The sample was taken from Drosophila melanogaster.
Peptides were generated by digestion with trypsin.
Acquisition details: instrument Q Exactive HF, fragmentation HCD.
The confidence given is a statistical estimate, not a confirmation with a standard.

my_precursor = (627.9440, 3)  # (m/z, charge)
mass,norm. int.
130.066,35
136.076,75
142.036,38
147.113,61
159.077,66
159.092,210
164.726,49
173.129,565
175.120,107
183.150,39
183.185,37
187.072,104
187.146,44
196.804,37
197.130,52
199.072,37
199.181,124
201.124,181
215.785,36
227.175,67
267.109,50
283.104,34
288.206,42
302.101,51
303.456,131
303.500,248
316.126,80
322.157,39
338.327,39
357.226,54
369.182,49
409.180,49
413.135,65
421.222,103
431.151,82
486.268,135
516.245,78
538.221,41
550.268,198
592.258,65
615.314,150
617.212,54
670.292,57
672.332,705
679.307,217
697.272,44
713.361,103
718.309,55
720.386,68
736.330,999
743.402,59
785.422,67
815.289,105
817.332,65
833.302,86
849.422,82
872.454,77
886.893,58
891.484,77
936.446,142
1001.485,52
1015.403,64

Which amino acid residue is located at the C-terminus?
Arginine, i.e. R.

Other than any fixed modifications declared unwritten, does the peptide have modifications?
Yes, the following: oxidation on M15.

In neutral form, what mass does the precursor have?
By the relation M = (m/z − 1.00728) × 3, M is 1880.810 Da.

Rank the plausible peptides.
SIWEDGEESLGEEVM(ox)R - very strong

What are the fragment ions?
- 175.12: y1+
- 322.16: y2+
- 421.22: y3+
- 550.27: y4+
- 679.31: y5+
- 736.33: y6+
- 849.42: y7+
- 936.45: y8+
- 201.12: b2+
- 516.25: b4+
- 817.33: b7+
- 357.23: y3-CH4SO+
- 486.27: y4-CH4SO+
- 615.31: y5-CH4SO+
- 672.33: y6-CH4SO+
- 718.31: y6-H2O+
- 872.45: y8-CH4SO+
- 1001.49: y9-CH4SO+
- 670.29: b6-H2O+
- 1015.40: b9-H2O+
- 173.13: a2+
- 159.08: internal GE-CO
- 187.07: internal GE
- 302.10: internal EDG
- 159.09: immonium W